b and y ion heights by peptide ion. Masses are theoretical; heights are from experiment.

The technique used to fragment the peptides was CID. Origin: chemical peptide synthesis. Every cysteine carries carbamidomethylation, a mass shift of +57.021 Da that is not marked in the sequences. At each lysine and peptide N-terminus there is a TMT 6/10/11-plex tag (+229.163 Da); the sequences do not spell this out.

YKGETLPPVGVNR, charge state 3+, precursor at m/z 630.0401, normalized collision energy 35
272.664 3 y5^2
289.162 1 y2
321.190 4 y6^2
375.749 3 b2^2
393.234 4 b1
404.260 4 b3^2
445.252 8 y4
468.781 39 b4^2
541.304 2 y10^2
544.320 7 y5
575.847 100 b6^2
641.373 23 y6
672.900 3 b8^2
738.426 91 y7
750.945 13 b10^2
800.479 6 b11^2
851.510 9 y8
857.501 15 b12^2
936.555 3 b4
952.557 13 y9
1037.603 4 b5
1138.621 3 y11
1150.687 17 b6

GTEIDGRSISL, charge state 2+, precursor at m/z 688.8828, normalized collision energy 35
287.192 1 b1
388.239 1 b2
479.761 7 b7^2
517.282 9 b3
523.277 4 b8^2
579.819 3 b9^2
623.335 7 b10^2
630.366 5 b4
632.373 100 y6
745.393 61 b5
747.400 3 y7
802.414 2 b6
860.484 5 y8
989.526 1 y9
1090.574 1 y10

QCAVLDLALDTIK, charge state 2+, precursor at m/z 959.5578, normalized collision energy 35
358.229 9 b1
376.276 32 y1
489.360 9 y2
518.259 13 b2
589.297 29 b3
590.407 81 y3
688.365 41 b4
705.434 22 y4
801.449 28 b5
818.518 25 y5
889.556 25 y6
916.476 100 b6
1002.640 72 y7
1029.560 26 b7
1100.597 32 b8
1117.667 26 y8
1213.681 14 b9
1230.751 36 y9
1328.708 64 b10
1329.819 39 y10
1400.856 10 y11
1429.756 7 b11
1542.840 7 b12
1560.887 16 y12

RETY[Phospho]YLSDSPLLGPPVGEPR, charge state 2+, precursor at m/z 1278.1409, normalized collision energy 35
386.271 1 b1
458.236 2 y4
515.314 1 b2
654.357 1 y6
751.410 10 y7
761.345 2 b10^2
808.431 17 y8
859.391 3 b4
902.940 1 b13^2
921.515 7 y9
951.466 1 b14^2
970.464 1 y17^2
999.992 2 b15^2
1020.988 2 y18^2
1022.455 3 b5
1034.599 5 y10
1049.527 3 b16^2
1078.037 1 b17^2
1085.509 2 y19^2
1131.652 21 y11
1135.539 6 b6
1142.559 5 b18^2
1191.085 5 b19^2
1218.684 100 y12
1222.571 8 b7
1333.711 3 y13
1337.598 72 b8
1420.743 6 y14
1424.630 3 b9
1521.682 1 b10
1533.827 3 y15
1634.766 4 b11
1696.891 3 y16
1747.851 9 b12
1804.872 6 b13

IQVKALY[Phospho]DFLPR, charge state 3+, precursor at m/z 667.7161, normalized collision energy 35
272.172 20 y2
343.254 5 b1
385.256 3 y3
464.323 16 b4^2
471.313 5 b2
499.842 9 b5^2
532.324 47 y4
556.384 7 b6^2
570.381 3 b3
647.351 3 y5
677.899 3 b7^2
716.384 5 y9^2
735.412 100 b8^2
765.918 3 y10^2
808.946 43 b9^2
865.488 66 b10^2
890.381 3 y6
914.015 6 b11^2
927.639 2 b4
1003.465 3 y7
1074.502 4 y8

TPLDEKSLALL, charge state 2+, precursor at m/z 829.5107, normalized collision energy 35
331.218 13 b1
541.355 2 b3
559.337 2 y8^2
571.845 13 b6^2
615.879 9 y9^2
656.382 39 b4
664.405 5 y10^2
671.903 32 b8^2
707.421 89 b9^2
763.963 100 b10^2
785.424 7 b5
873.597 6 y6
1002.640 31 y7
1117.667 3 y8
1327.803 23 y10